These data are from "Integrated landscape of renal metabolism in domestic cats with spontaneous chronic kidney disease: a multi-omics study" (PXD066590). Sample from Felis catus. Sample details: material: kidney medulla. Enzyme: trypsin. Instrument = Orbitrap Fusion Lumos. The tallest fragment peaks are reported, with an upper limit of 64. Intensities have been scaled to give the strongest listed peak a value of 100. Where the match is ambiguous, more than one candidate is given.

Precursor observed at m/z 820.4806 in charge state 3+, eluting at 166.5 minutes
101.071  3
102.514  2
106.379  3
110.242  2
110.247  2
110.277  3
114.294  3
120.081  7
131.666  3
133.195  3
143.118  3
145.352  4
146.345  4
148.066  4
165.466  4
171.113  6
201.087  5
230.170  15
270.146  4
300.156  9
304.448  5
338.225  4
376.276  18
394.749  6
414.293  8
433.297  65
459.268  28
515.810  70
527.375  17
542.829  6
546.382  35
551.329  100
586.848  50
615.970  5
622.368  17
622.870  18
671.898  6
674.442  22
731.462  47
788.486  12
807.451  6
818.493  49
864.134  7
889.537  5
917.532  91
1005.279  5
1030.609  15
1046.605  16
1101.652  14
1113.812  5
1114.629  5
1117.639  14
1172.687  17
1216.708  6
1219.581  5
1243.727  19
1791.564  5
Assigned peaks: 376.276 [y1 +K(tmt)], 433.297 [y2 +G], 546.382 [y3 +L], 818.493 [y6 +SGQ], 1046.605 [y8 +EV], 1117.639 [y9 +A], 1216.708 [y10 +V], 414.293 [b2 +(tmt)-AL], 527.375 [b3 +I], 674.442 [b4 +F], 731.462 [b5 +G], 788.486 [b6 +G], 917.532 [b7 +E], 1030.609 [b8 +L], 1101.652 [b9 +A], 1172.687 [b10 +A], 1243.727 [b11 +A], 889.537 [a7], 143.118 [int. AV-CO], 171.113 [int. AV], 201.087 [int. AE], 300.156 [int. GEL], 101.071 [immonium Q], 120.081 [immonium F], 230.170 [tag ion]
Candidate peptides:
1. (tmt)-ALIFGGELAAAVAEVSGQLGK(tmt) (prob. 0.99)
Elemental formula: C106[13C]8H189N25[15N]2O32
Cleavages seen: 16 of 20
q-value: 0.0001
Protein: long-chain-fatty-acid--CoA ligase (SLC27A1, A0ABI8AAL1)
Location: 178-198
Residues whose order the peaks leave open: A1-L2, E14-V15, S16-Q18